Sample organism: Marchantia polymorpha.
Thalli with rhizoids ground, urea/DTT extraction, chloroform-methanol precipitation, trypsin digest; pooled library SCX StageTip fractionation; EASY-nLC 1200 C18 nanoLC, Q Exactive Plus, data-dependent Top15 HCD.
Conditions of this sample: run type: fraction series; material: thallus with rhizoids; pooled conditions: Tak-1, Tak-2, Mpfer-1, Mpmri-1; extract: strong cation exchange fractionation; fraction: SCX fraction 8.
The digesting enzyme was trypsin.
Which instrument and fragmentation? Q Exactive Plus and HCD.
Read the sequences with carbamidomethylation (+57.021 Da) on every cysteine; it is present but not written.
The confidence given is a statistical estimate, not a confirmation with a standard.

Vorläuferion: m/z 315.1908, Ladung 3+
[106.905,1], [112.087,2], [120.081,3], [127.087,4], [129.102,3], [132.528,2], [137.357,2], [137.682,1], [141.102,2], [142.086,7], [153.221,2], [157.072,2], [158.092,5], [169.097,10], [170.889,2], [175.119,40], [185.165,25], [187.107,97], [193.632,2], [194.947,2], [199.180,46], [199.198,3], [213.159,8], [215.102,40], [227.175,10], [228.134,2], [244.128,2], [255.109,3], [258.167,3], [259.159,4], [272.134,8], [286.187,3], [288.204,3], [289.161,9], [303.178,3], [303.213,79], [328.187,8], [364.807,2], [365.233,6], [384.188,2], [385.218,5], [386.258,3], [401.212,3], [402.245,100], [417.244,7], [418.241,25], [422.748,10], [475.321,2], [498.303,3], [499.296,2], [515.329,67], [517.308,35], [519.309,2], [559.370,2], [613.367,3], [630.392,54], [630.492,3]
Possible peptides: {"VDVLVDKR": "99%"}
Modified residues: none | Molecular formula: C41H74N12O13 | Explained intensity: 58% | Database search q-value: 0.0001 | Order not shown by the fragments: none
Fragment matches:
y1	175.119
y2	303.213
y3	418.241
y4	517.308
y4 2+	259.159
y5	630.392
y6 2+	365.233
y7 2+	422.748
b2	215.102
y1-NH3	158.092
y2-NH3	286.187
y3-NH3	401.212
y4-H2O	499.296
y5-NH3	613.367
a2	187.107
VL-CO internal	185.165
VL internal	213.159
DK internal	244.128
DVL internal	328.187
R-NH3 immonium	112.087